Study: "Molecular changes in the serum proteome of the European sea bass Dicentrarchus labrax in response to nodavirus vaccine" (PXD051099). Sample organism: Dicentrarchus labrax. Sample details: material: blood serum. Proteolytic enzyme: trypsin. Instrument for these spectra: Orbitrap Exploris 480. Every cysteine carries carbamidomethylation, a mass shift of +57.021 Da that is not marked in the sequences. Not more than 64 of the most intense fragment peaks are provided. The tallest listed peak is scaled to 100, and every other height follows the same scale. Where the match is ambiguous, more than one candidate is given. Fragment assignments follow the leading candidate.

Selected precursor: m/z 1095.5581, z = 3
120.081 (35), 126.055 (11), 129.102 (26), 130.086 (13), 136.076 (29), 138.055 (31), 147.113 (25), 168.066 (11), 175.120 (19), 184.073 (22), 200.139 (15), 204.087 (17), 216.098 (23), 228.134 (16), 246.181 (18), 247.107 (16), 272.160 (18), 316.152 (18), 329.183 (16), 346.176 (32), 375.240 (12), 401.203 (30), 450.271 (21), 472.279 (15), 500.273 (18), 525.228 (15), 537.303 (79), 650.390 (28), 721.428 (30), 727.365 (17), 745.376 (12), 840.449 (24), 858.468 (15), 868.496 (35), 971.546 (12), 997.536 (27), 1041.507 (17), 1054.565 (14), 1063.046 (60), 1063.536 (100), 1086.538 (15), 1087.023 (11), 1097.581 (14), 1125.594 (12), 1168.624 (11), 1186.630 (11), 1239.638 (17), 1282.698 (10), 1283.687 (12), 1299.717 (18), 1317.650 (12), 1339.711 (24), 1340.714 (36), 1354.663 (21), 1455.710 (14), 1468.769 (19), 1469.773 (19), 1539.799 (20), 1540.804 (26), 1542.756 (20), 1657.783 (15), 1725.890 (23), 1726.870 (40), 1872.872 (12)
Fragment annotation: 147.113 (y1) | 246.181 (y2) | 450.271 (y4) | 537.303 (y5) | 650.390 (y6) | 721.428 (y7) | 868.496 (y8) | 997.536 (y9) | 1125.594 (y10) | 1239.638 (y11) | 1354.663 (y12) | 1455.710 (y13) | 1542.756 (y14) | 1657.783 (y15) | 1872.872 (y17) | 272.160 (b3) | 401.203 (b4) | 500.273 (b5) | 745.376 (b8) | 971.546 (b10) | 1186.630 (b12) | 1299.717 (b13) | 129.102 (y1-H2O) | 130.086 (y1-NH3) | 375.240 (y3-H2O) | 1041.507 (y19-NH3 2+) | 727.365 (b8-H2O) | 840.449 (b9-H2O) | 1168.624 (b12-H2O) | 1282.698 (b13-NH3) | 1725.890 (b17-NH3) | 472.279 (a5) | 200.139 (internal NI-CO) | 216.098 (internal TN) | 228.134 (internal NI) | 316.152 (internal EVS) | 329.183 (internal LTN) | 120.081 (F immonium)
Possible sequences: {"TGIEVSGTILTNILNTDSTDNQEFAISGFVK": 0.99}
Mods: none | Molecular formula: C143H230N36O52 | Calculated mass: 3283.6460 Da | Precursor error: +2.0 ppm | Intensity explained: 55% | Bond coverage: 22 of 30 | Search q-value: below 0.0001 | Protein's organism: Dicentrarchus labrax | Measured neutral mass: 3283.652 Da | Residues whose order the peaks leave open: T1-I3, S6-T8, T11-N12, N15-T16, G28-F29